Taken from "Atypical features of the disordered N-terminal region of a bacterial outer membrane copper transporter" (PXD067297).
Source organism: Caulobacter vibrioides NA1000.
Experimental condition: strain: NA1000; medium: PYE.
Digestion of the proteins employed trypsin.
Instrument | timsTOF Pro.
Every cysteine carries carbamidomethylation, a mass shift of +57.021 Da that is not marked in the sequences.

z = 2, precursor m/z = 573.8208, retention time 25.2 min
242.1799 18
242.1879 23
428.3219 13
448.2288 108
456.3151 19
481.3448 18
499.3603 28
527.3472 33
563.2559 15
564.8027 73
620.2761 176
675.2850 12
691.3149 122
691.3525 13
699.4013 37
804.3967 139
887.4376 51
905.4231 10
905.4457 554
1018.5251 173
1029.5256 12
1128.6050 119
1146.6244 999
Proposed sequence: KITLAGDWSR
Probability correct: 90%
Competing matches: none found
Modifications: none
Elemental formula: C51H83N15O15
Calculated monoisotopic mass: 1145.6193 Da
Precursor error: +6.7 ppm
Intensity explained: 88%
Backbone bonds with an ion: 7 of 9
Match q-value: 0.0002
Protein: TonB-dependent outer membrane receptor (CCNA_01738, A0A0H3C848)
Position in protein: 702-711
Species: Caulobacter vibrioides
Neutral mass: 1145.627 Da
Order taken from the database: W8-R10
Annotation:
- 448.2288: y3
- 563.2559: y4
- 620.2761: y5
- 691.3149: y6
- 804.3967: y7
- 905.4457: y8
- 1018.5251: y9
- 242.1879: b2
- 456.3151: b4
- 699.4013: b7
- 887.4376: y8-H2O
- 428.3219: a4
- 1146.6244: prec